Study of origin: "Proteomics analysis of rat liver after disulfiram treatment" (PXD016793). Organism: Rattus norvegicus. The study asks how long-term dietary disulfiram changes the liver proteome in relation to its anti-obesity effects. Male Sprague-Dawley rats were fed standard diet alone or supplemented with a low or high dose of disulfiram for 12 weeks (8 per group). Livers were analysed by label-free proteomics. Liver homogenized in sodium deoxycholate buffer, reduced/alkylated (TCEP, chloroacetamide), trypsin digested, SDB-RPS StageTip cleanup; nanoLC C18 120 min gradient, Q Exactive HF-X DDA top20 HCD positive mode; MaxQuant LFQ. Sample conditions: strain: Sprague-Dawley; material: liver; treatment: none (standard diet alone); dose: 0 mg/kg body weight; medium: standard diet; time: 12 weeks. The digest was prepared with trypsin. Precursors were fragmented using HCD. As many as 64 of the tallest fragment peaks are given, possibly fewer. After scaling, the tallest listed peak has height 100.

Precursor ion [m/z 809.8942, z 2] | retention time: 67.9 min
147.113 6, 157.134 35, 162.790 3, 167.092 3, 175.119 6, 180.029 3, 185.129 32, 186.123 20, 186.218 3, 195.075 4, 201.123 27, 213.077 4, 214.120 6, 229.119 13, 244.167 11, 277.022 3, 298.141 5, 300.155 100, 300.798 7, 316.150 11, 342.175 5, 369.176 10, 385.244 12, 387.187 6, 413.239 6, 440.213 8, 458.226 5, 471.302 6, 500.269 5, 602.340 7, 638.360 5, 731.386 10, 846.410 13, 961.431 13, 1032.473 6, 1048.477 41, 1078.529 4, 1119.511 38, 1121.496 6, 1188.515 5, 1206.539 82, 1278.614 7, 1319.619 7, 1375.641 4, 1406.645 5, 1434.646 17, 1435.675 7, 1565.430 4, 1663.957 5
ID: ALDISASDDEMARPK (99%)
Modified residues: none; Theoretical neutral mass: 1617.7668 Da; Explained intensity: 79%; Protein's organism: Rattus norvegicus; Measured neutral mass: 1617.774 Da
Peak labels:
y1 147.11
y2 244.17
y4 471.30
y5 602.34
y6 731.39
y7 846.41
y8 961.43
y9 1048.48
y10 1119.51
y11 1206.54
y12 1319.62
y13 1434.65
b2 185.13
b3 300.16
b4 413.24
b5 500.27
b13 1375.64
y11-H2O 1188.52
a2 157.13
a4 385.24
int(IS) 201.12
int(LD) 229.12
int(DIS-H2O) 298.14
int(DIS) 316.15
int(DISA) 387.19